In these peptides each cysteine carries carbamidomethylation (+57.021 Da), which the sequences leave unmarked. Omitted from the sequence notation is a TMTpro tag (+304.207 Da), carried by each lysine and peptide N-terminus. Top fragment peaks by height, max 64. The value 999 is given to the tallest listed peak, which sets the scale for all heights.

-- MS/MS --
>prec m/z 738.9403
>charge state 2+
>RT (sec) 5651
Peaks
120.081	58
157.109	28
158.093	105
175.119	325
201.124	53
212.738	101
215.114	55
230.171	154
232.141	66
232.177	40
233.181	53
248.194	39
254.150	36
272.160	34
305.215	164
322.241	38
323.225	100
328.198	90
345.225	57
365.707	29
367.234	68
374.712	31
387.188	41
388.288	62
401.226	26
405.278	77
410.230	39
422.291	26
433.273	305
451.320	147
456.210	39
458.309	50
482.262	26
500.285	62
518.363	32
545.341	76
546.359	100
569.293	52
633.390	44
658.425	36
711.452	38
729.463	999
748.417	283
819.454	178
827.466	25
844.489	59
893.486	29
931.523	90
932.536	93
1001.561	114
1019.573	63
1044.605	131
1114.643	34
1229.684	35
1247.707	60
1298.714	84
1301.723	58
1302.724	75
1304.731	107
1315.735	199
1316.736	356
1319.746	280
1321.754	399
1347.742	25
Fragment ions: 157.109 y1-H2O; 158.093 y1-NH3; 175.119 y1; 201.124 int. LS; 215.114 y2-NH3; 232.141 y2; 254.150 int. AIS-H2O; 272.160 int. AIS; 305.215 whole tag; 328.198 y3-NH3; 345.225 y3; 387.188 int. LSDA; 405.278 a1; 433.273 b1; 458.309 y4; 518.363 a2; 545.341 y5; 546.359 b2; 633.390 b3; 658.425 y6; 711.452 y7-H2O; 729.463 y7; 748.417 b4; 819.454 b5; 827.466 y8-NH3; 844.489 y8; 931.523 y9; 932.536 b6; 1001.561 b7-H2O; 1019.573 b7; 1044.605 y10; 1114.643 b8-H2O
Best hit: QLSDAISIIGR
Confidence: 0.99
Also possible: none in contention
Chemical formula: C58[13C]7H114N16[15N]2O20 | Calculated monoisotopic mass: 1475.8632 Da | Precursor mass error: +1.9 ppm | Backbone bonds with an ion: 10 of 10 | Taxon: Mus musculus

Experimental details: The sample comes from Mus musculus. Sample details: run type: fraction series; material: leukemia cells from xenograft; health: CRLF2-rearranged Ph-like B-cell acute lymphoblastic leukemia; treatment: ruxolitinib in vivo; extract: TiO2 phosphopeptide enrichment; mixed channels: ruxolitinib 0, 3, 7, 28, 56 days in two xenograft models; fraction: 16. Proteins were subjected to digestion with trypsin. Mass spectrometer: Q Exactive HF. Fragmentation method: HCD.